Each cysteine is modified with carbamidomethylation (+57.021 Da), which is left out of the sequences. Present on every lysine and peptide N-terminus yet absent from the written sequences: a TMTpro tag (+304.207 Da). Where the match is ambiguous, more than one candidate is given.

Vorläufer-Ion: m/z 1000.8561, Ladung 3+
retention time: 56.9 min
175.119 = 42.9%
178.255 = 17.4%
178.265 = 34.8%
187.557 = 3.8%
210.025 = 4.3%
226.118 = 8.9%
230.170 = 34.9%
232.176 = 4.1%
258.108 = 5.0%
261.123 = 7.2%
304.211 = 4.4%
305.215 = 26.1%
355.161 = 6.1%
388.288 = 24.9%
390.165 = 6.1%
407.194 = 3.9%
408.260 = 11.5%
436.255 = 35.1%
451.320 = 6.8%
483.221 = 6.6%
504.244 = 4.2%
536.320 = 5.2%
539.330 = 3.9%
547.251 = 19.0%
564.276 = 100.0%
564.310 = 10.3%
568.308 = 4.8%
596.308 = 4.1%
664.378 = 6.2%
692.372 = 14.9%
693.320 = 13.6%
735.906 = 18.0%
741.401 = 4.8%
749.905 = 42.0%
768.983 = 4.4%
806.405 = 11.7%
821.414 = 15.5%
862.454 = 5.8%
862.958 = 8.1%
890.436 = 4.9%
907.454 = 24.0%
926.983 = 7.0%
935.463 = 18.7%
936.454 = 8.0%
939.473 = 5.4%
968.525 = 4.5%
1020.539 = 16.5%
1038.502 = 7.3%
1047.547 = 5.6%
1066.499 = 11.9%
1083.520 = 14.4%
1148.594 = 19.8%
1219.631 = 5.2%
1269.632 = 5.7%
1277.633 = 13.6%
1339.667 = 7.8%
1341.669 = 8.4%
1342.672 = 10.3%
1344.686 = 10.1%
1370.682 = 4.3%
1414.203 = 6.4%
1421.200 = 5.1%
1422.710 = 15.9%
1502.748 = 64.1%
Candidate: MQQENMKPQEQLTLEPYER 0.99
Error: +4.1 ppm
Matched intensity: 68%
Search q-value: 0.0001
Protein: rRNA 2'-O-methyltransferase fibrillarin (Fbl, P35550)
Position in protein: 292-310
Taxon: Mus musculus
Measured neutral mass: 2999.546 Da
Residues the ladder does not order: P8-Q9, P16-E18
Fragment ions:
y1 175.12
internal PQ 226.12
internal QE 258.11
internal PY 261.12
whole tag 305.22
internal PQE 355.16
internal EPY 390.17
a1 408.26
b1 436.26
internal PQEQ 483.22
a2 536.32
y4-NH3 547.25
y4 564.28
b2 564.31
internal PQEQL 596.31
a3 664.38
b3 692.37
y5 693.32
b7-NH3^2 741.40
b7^2 749.91
y6 806.41
b4 821.41
b9^2 862.45
b9^2 iso1 862.96
y7-NH3 890.44
y7 907.45
b10^2 926.98
b5 935.46
y8 1020.54
a6 1038.50
b12^2 1047.55
b6 1066.50
y9 1148.59
y10 1277.63
y12 1502.75

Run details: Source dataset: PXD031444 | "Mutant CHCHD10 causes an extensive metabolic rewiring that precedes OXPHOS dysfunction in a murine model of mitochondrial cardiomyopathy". The sample under study is from Mus musculus. Sample conditions: material: heart. Proteins were cut into peptides with trypsin. MS/MS on Orbitrap Fusion Lumos, fragmentation by HCD.